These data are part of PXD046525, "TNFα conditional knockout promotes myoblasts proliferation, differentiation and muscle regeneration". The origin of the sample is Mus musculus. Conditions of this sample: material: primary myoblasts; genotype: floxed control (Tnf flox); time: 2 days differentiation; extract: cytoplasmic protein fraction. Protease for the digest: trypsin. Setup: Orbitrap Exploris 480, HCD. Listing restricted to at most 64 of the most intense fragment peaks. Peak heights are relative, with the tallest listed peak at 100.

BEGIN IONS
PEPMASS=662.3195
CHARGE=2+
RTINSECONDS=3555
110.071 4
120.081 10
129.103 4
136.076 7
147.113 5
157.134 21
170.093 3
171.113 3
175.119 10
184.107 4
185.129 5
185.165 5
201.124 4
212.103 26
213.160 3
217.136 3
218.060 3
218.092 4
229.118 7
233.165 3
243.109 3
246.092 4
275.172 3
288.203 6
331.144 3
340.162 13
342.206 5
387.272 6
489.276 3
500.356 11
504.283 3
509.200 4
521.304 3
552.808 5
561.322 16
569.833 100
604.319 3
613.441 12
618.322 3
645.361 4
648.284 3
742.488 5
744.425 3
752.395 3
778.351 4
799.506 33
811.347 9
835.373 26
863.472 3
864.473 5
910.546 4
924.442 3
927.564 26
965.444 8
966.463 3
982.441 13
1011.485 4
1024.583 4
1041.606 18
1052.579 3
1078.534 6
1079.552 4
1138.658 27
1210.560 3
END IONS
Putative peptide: LDLFGC[+57.0215]EVTNR (0.90)
Elemental formula: C56H90N16O19S | Mass error: -3.4 ppm | Intensity explained: 16% | Bond coverage: 8 of 10 | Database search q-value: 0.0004 | Protein: Acidic leucine-rich nuclear phosphoprotein 32 family member B (Anp32b, Q9EST5) | Residues: 118-128 | Termini: one end was not made by the enzyme | Order not fixed by the main ion series: V8-N10
Interpreted peaks: imm. F 120.081, y1 175.119, a2 201.124, b2 229.118, b3 342.206, b4 489.276, y5 618.322, y6 778.351, b7 835.373, y8 982.441, y10 1210.560